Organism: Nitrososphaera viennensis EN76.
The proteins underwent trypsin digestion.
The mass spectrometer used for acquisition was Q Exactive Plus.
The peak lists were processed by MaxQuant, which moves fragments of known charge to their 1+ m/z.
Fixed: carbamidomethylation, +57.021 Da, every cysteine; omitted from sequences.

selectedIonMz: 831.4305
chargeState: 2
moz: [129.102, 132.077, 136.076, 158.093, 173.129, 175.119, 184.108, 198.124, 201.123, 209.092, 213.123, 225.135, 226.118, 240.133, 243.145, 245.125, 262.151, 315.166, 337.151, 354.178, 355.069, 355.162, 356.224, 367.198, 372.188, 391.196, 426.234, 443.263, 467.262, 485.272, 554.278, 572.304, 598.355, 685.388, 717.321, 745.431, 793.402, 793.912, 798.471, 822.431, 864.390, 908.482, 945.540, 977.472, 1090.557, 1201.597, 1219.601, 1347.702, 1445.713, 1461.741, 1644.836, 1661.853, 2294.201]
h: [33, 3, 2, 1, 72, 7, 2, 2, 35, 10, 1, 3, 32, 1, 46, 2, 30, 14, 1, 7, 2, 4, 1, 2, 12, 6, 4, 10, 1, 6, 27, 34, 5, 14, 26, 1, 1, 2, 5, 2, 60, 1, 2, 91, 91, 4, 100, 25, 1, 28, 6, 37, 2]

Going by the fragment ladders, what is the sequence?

For the precursor at m/z 831.4305 in charge state 2+, the neutral mass is 1660.846 Da.

For the y series, read from the C-terminus and start from water plus a proton (19.018):
y1 175.119: +156.101 = R
y2 262.151: +87.032 = S
y3 391.196: +129.045 = E
y5 717.321: +326.125 = a gap consistent with Y + Y
y6 864.390: +147.069 = F
y7 977.472: +113.082 = L/I
y8 1090.557: +113.085 = L/I
y9 1219.601: +129.044 = E
y10 1347.702: +128.101 = K
y11 1461.741: +114.039 = N
Last y ion to MH+: 200.11 = possibly L/I + S, or T + V (order not shown)

b series, N-terminal end first, starting from the mass of a proton (1.007):
b2 201.123: +200.116 = possibly L/I + S, or T + V (order not shown)
b3 315.166: +114.043 = N
b4 443.263: +128.097 = K
b5 572.304: +129.041 = E
b6 685.388: +113.084 = L/I
b7 798.471: +113.083 = L/I
b8 945.540: +147.069 = F

Putting the steps together: {200.116}NKELLF{326.125}ESR. This is not a full sequence. L = Leu or Ile.

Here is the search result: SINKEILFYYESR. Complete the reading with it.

200.116 = SI (calculated 200.116)
326.125 = YY (calculated 326.127)
Total: 1660.846 Da calculated, 1660.846 Da from the precursor.

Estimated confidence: 99%
Peak identities: 1219.60 y9; 977.47 y7; 1090.56 y8; 173.13 a2; 864.39 y6; 243.15 internal NK; 1661.85 precursor; 201.12 b2; 572.30 b5; 262.15 y2; 1461.74 y11; 717.32 y5; 1347.70 y10; 685.39 b6; 315.17 b3; 372.19 internal NKE; 443.26 b4; 175.12 y1; 354.18 internal NKE-H2O; 485.27 internal INKE; 391.20 y3; 798.47 b7; 1201.60 y9-H2O; 426.23 b4-NH3; 136.08 Imm-Y; 822.43 precursor-H2O++; 945.54 b8; 245.13 y2-NH3; 158.09 y1-NH3